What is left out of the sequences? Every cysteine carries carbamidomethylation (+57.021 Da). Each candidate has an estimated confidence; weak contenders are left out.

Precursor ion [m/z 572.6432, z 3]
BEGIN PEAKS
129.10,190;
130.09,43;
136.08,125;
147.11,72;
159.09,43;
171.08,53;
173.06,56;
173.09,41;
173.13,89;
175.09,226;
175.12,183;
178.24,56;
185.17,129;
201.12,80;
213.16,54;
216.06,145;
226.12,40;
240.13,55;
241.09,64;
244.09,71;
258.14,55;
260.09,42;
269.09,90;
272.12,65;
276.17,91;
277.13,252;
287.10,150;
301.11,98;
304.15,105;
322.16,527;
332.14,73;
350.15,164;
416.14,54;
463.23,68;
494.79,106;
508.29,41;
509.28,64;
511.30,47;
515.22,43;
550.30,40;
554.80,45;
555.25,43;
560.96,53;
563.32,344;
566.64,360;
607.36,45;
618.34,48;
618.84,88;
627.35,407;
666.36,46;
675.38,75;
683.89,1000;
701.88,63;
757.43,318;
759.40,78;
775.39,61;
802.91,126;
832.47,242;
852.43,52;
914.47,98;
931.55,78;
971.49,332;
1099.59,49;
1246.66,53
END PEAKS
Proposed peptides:
1. W(+15.99)FLQHRPQVGYIR | probable, 90%
Chemical formula: C81H118N24O18 | Intensity explained: 56% | Cleavages seen: 9 of 12 | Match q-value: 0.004 | Observed mass: 1714.908 Da | Order not fixed by the main ion series: P7-Q8, G10-I12
Assigned peaks: [(683.89, "y11++"), (322.16, "a2"), (627.35, "y10++"), (566.64, "precursor-H2O+++"), (563.32, "y9++"), (757.43, "y12++"), (832.47, "y7"), (175.09, "a1"), (175.12, "y1"), (350.15, "b2"), (136.08, "immonium Y"), (494.79, "y8++"), (618.84, "y10-NH3++"), (675.38, "y11-NH3++"), (332.14, "b2-H2O"), (463.23, "b3"), (554.80, "y9-NH3++"), (607.36, "y5"), (159.09, "immonium W"), (508.29, "y4"), (226.12, "int(PQ)")]

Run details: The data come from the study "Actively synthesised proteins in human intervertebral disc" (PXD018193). Organism: Homo sapiens. Sample details: material: nucleus pulposus; treatment: ex vivo explant culture with heavy arginine and lysine in hypoxia (1% oxygen); time: 7 days; medium: arginine- and lysine-free alpha-MEM with 10% dialysed FBS, Arg6 and Lys4. Protein digestion was performed with trypsin. Which instrument and fragmentation? Orbitrap Fusion Lumos and HCD.